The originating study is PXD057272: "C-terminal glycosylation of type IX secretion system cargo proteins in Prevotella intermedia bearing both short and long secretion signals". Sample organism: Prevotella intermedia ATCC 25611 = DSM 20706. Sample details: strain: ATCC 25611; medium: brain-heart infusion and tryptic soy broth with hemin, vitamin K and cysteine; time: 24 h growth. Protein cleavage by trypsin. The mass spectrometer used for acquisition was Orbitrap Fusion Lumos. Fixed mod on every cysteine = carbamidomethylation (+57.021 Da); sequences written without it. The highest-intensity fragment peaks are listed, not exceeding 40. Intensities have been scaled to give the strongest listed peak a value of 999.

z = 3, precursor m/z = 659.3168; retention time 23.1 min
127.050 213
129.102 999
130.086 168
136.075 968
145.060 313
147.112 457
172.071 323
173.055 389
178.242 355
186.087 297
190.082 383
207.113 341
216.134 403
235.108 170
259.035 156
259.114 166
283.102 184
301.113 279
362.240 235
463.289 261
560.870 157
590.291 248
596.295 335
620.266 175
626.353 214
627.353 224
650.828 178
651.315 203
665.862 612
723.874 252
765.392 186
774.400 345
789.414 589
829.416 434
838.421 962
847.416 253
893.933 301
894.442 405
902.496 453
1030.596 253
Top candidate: DGQETDHYKIYYTSKK
Confidence in the match: 0.99
Mass error: -1.9 ppm
Explained intensity: 68%
Backbone bonds with an ion: 10 of 15
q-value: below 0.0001
Neutral mass: 1974.929 Da
Order not fixed by the main ion series: D1-G2, E4-D6, H7-Y8, S14-K15
Interpreted peaks: 129.102 (y1-H2O), 136.075 (imm. Y), 838.421 (y13^2), 665.862 (y10^2), 789.414 (y6), 147.112 (y1), 902.496 (y7), 829.416 (y13-H2O^2), 894.442 (y14-NH3^2 M+1), 216.134 (int. SK), 173.055 (b2), 145.060 (a2), 893.933 (y14-NH3^2), 186.087 (int. GQ), 301.113 (b3), 463.289 (y4), 1030.596 (y8), 362.240 (y3), 626.353 (y5), 765.392 (y12-NH3^2), 283.102 (b3-H2O), 130.086 (y1-NH3)